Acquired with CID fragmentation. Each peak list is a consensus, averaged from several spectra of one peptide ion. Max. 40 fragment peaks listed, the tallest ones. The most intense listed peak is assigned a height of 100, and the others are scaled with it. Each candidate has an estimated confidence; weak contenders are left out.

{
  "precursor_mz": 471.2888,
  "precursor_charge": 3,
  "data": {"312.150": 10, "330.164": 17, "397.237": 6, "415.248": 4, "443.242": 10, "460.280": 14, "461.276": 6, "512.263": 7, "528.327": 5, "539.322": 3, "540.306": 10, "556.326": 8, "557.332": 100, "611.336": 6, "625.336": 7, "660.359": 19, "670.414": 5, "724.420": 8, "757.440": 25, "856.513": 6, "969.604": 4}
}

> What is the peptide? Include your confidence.
1. IESILVSLPLTAR (very strong, 99%)

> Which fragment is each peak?
y4 = 460.28, y5 +P = 557.33, y6 +L = 670.41, y7 +S = 757.44, y8 +V = 856.51, y9 +L = 969.60, b3 +IES = 330.16, b4 +I = 443.24, b5 +L = 556.33, y5-H2O = 539.32, y5-NH3 = 540.31, b3-H2O = 312.15, b7-H2O = 724.42, a4 = 415.25, a5 = 528.33, internal VSLP = 397.24, y4 M+1 = 461.28

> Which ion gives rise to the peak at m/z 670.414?
The signal at m/z 670.414 corresponds to y6, namely the last 6 residues (LPLTAR), charge 1+.